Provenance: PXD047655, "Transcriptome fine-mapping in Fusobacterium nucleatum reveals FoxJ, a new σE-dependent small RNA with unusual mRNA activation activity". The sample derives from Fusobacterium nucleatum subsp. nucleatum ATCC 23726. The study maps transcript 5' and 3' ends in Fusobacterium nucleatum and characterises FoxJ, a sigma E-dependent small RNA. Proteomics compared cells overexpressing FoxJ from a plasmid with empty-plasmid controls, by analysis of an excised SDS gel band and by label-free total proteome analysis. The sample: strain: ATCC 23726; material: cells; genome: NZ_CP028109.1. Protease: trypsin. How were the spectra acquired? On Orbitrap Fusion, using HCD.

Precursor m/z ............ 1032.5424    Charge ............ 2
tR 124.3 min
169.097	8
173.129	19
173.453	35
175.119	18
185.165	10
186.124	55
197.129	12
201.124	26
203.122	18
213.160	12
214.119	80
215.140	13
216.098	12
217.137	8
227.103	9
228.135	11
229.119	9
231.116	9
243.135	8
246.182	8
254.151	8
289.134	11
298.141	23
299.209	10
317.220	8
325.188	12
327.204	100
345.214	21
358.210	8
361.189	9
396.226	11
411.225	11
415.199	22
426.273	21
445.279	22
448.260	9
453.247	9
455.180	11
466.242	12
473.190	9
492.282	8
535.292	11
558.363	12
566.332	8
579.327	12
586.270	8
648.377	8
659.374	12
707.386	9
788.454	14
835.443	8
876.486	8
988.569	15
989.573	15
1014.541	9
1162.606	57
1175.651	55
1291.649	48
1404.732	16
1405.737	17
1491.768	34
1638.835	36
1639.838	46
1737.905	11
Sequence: NVLVFSLEMPVQQLYQR
Posterior probability: 90%
Mods: none; Chemical formula: C94H150N24O26S; Theoretical neutral mass: 2063.0874 Da; Mass error: -8.3 ppm; Bond coverage: 12 of 16; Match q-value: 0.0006; Precursor neutral mass: 2063.070 Da; Order not shown by the fragments: N1-V2, M9-V11, Y15-Q16
Peak identities:
169.097	8 = ?
173.129	19 = SL-CO internal
173.453	35 = ?
175.119	18 = y1
185.165	10 = VL-CO internal
186.124	55 = a2
197.129	12 = PV internal
201.124	26 = SL internal
203.122	18 = ?
213.160	12 = VL internal
214.119	80 = b2
215.140	13 = LE-CO internal
216.098	12 = ?
217.137	8 = ?
227.103	9 = ?
228.135	11 = VQ internal
229.119	9 = ?
231.116	9 = ?
243.135	8 = LE internal
246.182	8 = ?
254.151	8 = ?
289.134	11 = ?
298.141	23 = ?
299.209	10 = a3
317.220	8 = ?
325.188	12 = PVQ internal
327.204	100 = b3
345.214	21 = ?
358.210	8 = ?
361.189	9 = ?
396.226	11 = ?
411.225	11 = ?
415.199	22 = ?
426.273	21 = b4
445.279	22 = ?
448.260	9 = ?
453.247	9 = PVQQ internal
455.180	11 = ?
466.242	12 = y3
473.190	9 = ?
492.282	8 = ?
535.292	11 = ?
558.363	12 = ?
566.332	8 = PVQQL internal
579.327	12 = y4
586.270	8 = ?
648.377	8 = ?
659.374	12 = ?
707.386	9 = y5
788.454	14 = ?
835.443	8 = y6
876.486	8 = ?
988.569	15 = ?
989.573	15 = ?
1014.541	9 = y8-NH3
1162.606	57 = y9
1175.651	55 = ?
1291.649	48 = y10
1404.732	16 = y11
1405.737	17 = y11 iso1
1491.768	34 = y12
1638.835	36 = y13
1639.838	46 = y13 iso1
1737.905	11 = y14